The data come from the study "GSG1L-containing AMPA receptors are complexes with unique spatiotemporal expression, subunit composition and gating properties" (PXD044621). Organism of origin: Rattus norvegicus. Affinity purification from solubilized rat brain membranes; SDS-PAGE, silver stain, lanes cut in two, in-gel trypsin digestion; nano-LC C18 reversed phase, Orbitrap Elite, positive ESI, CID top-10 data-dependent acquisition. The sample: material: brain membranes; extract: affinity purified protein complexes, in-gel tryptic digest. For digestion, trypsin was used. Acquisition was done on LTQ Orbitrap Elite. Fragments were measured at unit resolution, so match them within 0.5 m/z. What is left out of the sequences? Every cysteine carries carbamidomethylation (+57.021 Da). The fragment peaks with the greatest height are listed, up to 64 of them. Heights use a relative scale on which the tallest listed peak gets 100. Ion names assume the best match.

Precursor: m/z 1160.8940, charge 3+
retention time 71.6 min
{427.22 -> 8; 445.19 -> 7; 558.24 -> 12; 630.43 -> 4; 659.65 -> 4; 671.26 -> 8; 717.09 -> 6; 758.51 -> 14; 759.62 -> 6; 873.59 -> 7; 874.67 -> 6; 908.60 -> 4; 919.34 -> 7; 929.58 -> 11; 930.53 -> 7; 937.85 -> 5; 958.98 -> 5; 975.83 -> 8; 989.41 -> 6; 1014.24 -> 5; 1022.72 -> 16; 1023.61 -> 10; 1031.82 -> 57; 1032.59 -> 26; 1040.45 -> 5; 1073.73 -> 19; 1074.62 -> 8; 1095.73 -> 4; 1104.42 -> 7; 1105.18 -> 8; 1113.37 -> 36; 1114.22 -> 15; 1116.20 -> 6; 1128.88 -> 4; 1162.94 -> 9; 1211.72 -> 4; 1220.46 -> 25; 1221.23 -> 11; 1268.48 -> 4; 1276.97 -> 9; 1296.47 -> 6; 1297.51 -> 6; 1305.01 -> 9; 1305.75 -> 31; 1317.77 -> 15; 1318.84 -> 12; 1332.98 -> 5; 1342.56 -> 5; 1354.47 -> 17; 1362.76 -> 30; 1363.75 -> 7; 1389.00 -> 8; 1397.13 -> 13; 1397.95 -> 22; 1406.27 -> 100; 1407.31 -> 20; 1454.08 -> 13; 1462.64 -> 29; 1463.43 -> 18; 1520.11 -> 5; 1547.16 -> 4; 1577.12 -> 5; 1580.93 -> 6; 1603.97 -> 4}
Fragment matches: y17^2 = 1031.82, y18^2 = 1113.37, y25^2 = 1462.64, y20^2 = 1220.46, y9 = 1073.73, y17-18^2 = 1022.72, y11 = 1317.77, y6 or b7 = 758.51, y11 iso1 = 1318.84, b5 = 558.24, b9 = 929.58, y19^2 = 1162.94, y21^2 = 1276.97, b23^2 or y22^2 = 1305.01, y9 iso1 = 1074.62, b4-18 = 427.22, b4 = 445.19, b9 iso1 = 930.53, y15^2 = 919.34, y7 = 873.59, y12^2 = 717.09, y11^2 = 659.65
Top candidate: [Formyl]-ITSDLLSNGIDVYPQKEFDEDAEDRLVNEK - 35%